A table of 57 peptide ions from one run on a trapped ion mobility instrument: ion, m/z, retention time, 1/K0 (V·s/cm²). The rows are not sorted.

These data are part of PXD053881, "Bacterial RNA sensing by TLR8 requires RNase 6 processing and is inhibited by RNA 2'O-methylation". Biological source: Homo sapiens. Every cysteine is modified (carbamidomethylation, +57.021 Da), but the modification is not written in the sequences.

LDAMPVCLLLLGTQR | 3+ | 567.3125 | 89.6 min | 0.856
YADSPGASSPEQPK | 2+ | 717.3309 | 11.4 min | 0.966
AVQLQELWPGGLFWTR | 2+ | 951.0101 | 91.8 min | 1.150
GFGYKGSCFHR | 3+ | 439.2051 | 15.7 min | 0.725
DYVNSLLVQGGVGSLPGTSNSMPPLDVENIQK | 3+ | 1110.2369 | 88.0 min | 1.074
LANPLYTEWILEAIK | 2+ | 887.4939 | 91.3 min | 1.121
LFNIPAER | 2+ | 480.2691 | 48.1 min | 0.829
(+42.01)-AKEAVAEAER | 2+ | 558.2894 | 26.5 min | 0.870
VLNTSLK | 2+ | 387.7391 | 14.5 min | 0.740
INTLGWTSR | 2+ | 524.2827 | 39.8 min | 0.856
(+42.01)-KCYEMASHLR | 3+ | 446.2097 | 18.9 min | 0.753
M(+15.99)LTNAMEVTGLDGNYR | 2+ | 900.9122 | 61.0 min | 1.083
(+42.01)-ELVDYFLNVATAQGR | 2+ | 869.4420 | 94.0 min | 1.080
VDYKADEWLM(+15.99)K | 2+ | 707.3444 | 42.9 min | 0.986
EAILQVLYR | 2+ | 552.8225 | 69.3 min | 0.879
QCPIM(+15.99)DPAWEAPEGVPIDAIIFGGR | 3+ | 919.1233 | 92.9 min | 0.992
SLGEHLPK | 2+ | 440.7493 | 12.3 min | 0.810
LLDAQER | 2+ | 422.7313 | 20.7 min | 0.782
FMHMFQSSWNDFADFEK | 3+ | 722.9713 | 83.5 min | 0.903
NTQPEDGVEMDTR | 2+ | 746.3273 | 20.4 min | 0.982
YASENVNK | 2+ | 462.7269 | 4.2 min | 0.793
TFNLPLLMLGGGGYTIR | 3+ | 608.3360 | 91.6 min | 0.930
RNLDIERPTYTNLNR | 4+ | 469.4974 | 33.9 min | 0.802
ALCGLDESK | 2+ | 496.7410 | 17.4 min | 0.835
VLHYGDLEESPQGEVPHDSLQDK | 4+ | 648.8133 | 47.0 min | 0.921
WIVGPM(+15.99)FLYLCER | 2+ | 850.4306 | 86.6 min | 1.084
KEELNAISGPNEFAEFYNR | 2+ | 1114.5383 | 69.3 min | 1.215
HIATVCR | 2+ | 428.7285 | 6.3 min | 0.788
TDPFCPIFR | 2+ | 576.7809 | 66.9 min | 0.888
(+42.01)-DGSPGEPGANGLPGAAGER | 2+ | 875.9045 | 47.7 min | 1.096
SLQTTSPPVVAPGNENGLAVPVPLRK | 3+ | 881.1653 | 69.1 min | 0.968
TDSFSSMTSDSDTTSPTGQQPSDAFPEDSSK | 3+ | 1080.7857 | 58.2 min | 1.034
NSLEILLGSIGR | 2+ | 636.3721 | 84.6 min | 0.942
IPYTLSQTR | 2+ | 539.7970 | 30.5 min | 0.885
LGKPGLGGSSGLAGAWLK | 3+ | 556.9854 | 62.2 min | 0.839
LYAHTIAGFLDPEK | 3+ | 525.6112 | 65.5 min | 0.794
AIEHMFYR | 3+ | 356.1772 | 27.9 min | 0.714
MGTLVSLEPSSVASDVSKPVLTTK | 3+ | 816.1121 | 73.8 min | 1.036
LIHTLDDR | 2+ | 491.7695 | 13.7 min | 0.870
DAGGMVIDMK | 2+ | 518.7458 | 43.8 min | 0.836
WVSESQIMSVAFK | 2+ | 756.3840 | 78.0 min | 1.011
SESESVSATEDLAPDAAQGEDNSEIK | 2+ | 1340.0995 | 48.8 min | 1.296
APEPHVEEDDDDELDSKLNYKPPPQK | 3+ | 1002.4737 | 40.8 min | 1.109
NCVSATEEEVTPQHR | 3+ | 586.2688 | 20.5 min | 0.866
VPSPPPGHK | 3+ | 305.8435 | 4.6 min | 0.659
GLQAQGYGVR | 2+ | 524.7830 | 20.5 min | 0.866
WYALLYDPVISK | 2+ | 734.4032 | 82.5 min | 1.008
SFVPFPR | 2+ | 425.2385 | 51.6 min | 0.779
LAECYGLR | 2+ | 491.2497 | 26.1 min | 0.820
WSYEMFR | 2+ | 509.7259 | 61.4 min | 0.820
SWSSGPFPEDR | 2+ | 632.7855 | 43.5 min | 0.909
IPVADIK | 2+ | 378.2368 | 24.0 min | 0.715
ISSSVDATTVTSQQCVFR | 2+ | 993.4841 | 52.8 min | 1.167
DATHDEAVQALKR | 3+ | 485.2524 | 15.2 min | 0.773
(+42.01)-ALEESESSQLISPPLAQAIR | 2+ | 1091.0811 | 78.9 min | 1.265
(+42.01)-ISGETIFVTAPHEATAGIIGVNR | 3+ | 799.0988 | 79.3 min | 1.078
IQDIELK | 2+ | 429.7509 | 30.7 min | 0.816